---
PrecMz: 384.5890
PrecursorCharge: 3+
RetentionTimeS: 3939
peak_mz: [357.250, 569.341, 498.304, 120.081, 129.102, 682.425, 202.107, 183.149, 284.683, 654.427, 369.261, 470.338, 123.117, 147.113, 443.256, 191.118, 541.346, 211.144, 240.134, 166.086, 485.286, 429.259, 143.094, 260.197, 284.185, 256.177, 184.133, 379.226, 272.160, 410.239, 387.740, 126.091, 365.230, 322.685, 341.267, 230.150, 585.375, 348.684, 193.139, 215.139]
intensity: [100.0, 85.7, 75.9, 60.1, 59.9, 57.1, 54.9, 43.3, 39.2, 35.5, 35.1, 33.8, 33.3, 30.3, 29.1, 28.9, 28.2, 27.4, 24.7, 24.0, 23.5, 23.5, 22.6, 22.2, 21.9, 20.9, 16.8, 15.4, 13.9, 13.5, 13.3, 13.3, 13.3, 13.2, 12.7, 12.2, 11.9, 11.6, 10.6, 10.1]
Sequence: RVLEALLPLK
Confidence in the match: almost certain, 99%
Competing matches: nothing close
Modifications: none
Precursor mass error: +1.2 ppm
Explained intensity: 60%
Bonds covered: 8 of 9
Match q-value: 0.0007
From protein: Fatty acid synthase (FASN, P49327)
Organism: Homo sapiens
Fragment matches: 147.113 is y_1+, 260.197 is y_2+, 357.250 is y_3+, 470.338 is y_4+, 256.177 is b_2+, 369.261 is b_3+, 498.304 is b_4+, 569.341 is b_5+, 682.425 is b_6+, 129.102 is y_1-H2O+, 120.081 is b_2-NH3++, 341.267 is a_3+, 541.346 is a_5+, 654.427 is a_6+, 183.149 is int(LP-CO), 211.144 is int(LP)

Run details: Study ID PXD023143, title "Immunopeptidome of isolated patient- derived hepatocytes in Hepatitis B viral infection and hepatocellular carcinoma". The sample analysed here came from Homo sapiens. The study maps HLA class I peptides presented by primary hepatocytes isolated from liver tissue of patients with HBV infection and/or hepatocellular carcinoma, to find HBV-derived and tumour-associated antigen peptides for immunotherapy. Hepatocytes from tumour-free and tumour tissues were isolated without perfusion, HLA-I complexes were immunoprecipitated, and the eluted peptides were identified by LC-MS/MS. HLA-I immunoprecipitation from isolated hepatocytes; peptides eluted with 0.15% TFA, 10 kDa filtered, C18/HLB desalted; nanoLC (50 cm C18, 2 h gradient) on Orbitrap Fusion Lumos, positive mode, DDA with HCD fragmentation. Recorded for this sample: extract: HLA-I bound peptides (immunoprecipitation). The peptides were analyzed without enzymatic digestion. Instrument: Orbitrap Fusion Lumos (fragmentation by HCD).